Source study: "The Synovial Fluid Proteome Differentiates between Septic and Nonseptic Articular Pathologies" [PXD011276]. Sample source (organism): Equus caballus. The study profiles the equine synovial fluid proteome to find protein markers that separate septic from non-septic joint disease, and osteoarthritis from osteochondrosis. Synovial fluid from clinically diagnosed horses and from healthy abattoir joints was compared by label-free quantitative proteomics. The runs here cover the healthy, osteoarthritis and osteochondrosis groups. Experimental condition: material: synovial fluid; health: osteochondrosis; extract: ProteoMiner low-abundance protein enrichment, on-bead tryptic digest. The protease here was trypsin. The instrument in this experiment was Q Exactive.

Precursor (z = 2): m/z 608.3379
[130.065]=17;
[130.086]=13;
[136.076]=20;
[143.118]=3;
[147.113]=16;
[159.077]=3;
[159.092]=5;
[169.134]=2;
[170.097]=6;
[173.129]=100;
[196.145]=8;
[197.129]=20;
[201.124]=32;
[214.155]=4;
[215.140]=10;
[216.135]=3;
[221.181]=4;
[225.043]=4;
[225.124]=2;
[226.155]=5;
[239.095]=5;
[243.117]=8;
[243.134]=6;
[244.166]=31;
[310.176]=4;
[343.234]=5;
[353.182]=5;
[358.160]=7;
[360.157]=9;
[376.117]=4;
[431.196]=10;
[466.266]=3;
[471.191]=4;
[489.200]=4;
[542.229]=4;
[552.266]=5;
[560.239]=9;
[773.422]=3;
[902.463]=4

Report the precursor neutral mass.
1214.661 Da, the result of (m/z minus 1.00728) times 2.

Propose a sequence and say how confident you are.
TVIEDMLAVPK
Estimated confidence: 99%
Close rivals: none close

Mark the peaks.
m/z 147.113: y1
m/z 244.166: y2
m/z 343.234: y3
m/z 773.422: y7
m/z 902.463: y8
m/z 201.124: b2
m/z 130.086: y1-NH3
m/z 226.155: y2-H2O
m/z 173.129: a2
m/z 169.134: VP-CO internal
m/z 197.129: VP internal
m/z 215.140: IE-CO internal
m/z 225.124: IE-H2O internal
m/z 243.134: IE internal
m/z 358.160: IED internal
m/z 360.157: DML internal
m/z 376.117: EDM internal
m/z 431.196: DMLA internal
m/z 489.200: IEDM internal